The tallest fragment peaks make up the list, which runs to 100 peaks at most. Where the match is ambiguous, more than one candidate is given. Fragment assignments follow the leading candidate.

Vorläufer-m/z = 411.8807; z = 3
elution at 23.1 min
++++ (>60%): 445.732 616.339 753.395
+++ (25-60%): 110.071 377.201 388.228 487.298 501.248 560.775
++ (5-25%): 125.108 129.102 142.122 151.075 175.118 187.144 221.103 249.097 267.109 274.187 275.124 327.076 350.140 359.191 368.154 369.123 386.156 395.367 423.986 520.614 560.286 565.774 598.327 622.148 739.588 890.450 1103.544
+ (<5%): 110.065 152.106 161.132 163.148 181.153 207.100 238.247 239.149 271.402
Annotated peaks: 175.118 y1 +R; 274.187 y2 +V; 388.228 y3 +N; 487.298 y4 +V; 616.339 y5 +E; 753.395 y6 +H; 377.201 y6 2+; 890.450 y7 +H; 445.732 y7 2+; 560.775 y9 2+ +TQ[Deamidated]; 598.327 y5-H2O; 501.248 y8-H2O 2+; 187.144 a2; 267.109 int(Q[Deamidated]H); 275.124 int(HH); 368.154 int(TQ[Deamidated]H); 110.071 imm(H)
Putative peptide: LTQ[Deamidated]HHEVNVR
Confidence: 0.99
Modifications: deamidation on Q3; Molecular formula: C52H84N18O17; Calculated monoisotopic mass: 1232.6262 Da; Precursor mass error: -4.8 ppm; Share of listed intensity explained: 74%; Species: Homo sapiens; Measured neutral mass: 1232.620 Da; Residues whose order the peaks leave open: T2-Q3

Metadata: The sample originates from Homo sapiens. The protease used was trypsin. Ion dissociation was performed by HCD.